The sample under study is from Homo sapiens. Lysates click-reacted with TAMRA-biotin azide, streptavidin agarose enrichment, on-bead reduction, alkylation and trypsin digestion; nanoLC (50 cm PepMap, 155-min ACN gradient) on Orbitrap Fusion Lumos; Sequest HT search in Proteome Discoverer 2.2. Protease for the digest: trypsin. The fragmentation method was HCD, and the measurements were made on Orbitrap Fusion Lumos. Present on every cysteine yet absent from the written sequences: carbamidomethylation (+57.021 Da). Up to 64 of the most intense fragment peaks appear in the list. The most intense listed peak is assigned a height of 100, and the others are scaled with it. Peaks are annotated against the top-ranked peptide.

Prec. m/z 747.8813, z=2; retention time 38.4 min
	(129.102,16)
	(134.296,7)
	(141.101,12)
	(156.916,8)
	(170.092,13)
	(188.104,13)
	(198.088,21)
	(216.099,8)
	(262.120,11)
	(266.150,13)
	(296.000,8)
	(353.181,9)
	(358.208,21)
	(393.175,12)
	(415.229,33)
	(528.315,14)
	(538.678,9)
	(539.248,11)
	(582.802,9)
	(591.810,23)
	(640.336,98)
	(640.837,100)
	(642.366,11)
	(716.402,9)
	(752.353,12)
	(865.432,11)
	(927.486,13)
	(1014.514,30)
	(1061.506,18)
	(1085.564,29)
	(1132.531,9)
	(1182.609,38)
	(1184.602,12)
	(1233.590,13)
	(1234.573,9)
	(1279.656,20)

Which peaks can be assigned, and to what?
[(358.208, "y3 +PNK"), (415.229, "y4 +G"), (528.315, "y5 +L"), (642.366, "y6 +N"), (927.486, "y9 +GEV"), (1014.514, "y10 +S"), (1085.564, "y11 +A"), (1182.609, "y12 +P"), (591.810, "y12++"), (1279.656, "y13 +P"), (640.336, "y13++"), (216.099, "b2 +QS"), (129.102, "y1-H2O"), (582.802, "y12-H2O++"), (198.088, "b2-H2O"), (393.175, "b4-NH3"), (188.104, "a2"), (266.150, "internal PPA"), (353.181, "internal SPPA"), (539.248, "internal PPASGE"), (640.837, "y13++ 13C")]

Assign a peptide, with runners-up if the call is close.
QSPPASGEVNLGPNK
Confidence: 99%